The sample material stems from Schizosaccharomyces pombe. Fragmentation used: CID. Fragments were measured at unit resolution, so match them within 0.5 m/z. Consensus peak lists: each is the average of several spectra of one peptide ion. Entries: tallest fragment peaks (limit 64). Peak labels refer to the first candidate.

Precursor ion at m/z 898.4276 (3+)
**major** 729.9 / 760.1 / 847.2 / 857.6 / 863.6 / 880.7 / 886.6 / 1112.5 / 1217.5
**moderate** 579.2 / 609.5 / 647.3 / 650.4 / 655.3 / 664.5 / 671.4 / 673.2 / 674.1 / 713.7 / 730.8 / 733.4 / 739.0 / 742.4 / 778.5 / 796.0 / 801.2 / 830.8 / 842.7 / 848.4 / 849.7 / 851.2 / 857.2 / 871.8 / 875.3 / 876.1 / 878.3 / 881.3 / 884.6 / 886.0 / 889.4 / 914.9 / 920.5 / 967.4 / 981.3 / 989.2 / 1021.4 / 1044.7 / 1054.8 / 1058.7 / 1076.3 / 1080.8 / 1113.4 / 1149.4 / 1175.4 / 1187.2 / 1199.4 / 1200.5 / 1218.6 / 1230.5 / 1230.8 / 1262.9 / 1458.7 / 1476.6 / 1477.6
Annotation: 673.2 = y6, 674.1 = y6 13C, 729.9 = b16-18(2+), 739.0 = b16(2+), 760.1 = y7 or y15(2+), 830.8 = b18(2+), 847.2 = y8, 914.9 = b20-18(2+), 967.4 = b21(2+), 1076.3 = b12, 1175.4 = b13, 1187.2 = b25(2+), 1199.4 = y12-18, 1217.5 = y12, 1218.6 = y12 13C, 1230.5 = b26(2+), 1458.7 = b16-18, 1476.6 = b16, 1477.6 = b16 13C
Possible sequences: {"LAASTAAM[Oxidation]ANASVSTLPSSVSSTNHSQS": "90%"}
Modified residues: oxidation on M8
Elemental formula: C108H181N33O45S
Calculated monoisotopic mass: 2692.2610 Da
Explained intensity: 38%
Cleavages seen: 9 of 27
Source protein: Septin homolog spn3 (spn3, P48008)
Taxon: Schizosaccharomyces pombe
Order not fixed by the main ion series: L1-S12, S14-L16, P17-S18, S19-V20, T23-H25, Q27-S28